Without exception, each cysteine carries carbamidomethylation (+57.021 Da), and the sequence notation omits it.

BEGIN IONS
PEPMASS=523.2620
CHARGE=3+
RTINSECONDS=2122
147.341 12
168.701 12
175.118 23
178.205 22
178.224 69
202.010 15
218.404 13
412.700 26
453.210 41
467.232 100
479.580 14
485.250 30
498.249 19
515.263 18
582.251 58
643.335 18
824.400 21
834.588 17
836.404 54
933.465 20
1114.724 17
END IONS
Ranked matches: {"KQSEGLTK(gg)EYDR": "90%"}
PTMs: a diglycine remnant of ubiquitin on K8
Chemical formula: C65H106N20O25
Monoisotopic mass: 1566.7638 Da
Precursor error: +0.2 ppm
Protein match: B-cell receptor-associated protein 31 (BCAP31, P51572)
Residues whose order the peaks leave open: K1-L6, Y10-D11
Ion assignments: [(175.118, "y1"), (412.700, "y5 2+"), (453.210, "y3"), (485.250, "b8-NH3 2+"), (582.251, "y4"), (643.335, "b6"), (824.400, "y5")]

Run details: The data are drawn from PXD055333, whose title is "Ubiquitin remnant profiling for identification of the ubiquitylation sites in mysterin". The origin of the sample is Homo sapiens. The study maps ubiquitylation sites in the ubiquitin ligase mysterin by ubiquitin remnant (K-ε-GG) profiling. HEK293T cells transiently expressed FLAG-tagged wild-type mysterin or its RING finger, RZ finger, ATPase, or combined mutants, or an empty mock control, each in duplicate. Proteins were proteolysed with trypsin. Acquired on Orbitrap Fusion Lumos with HCD.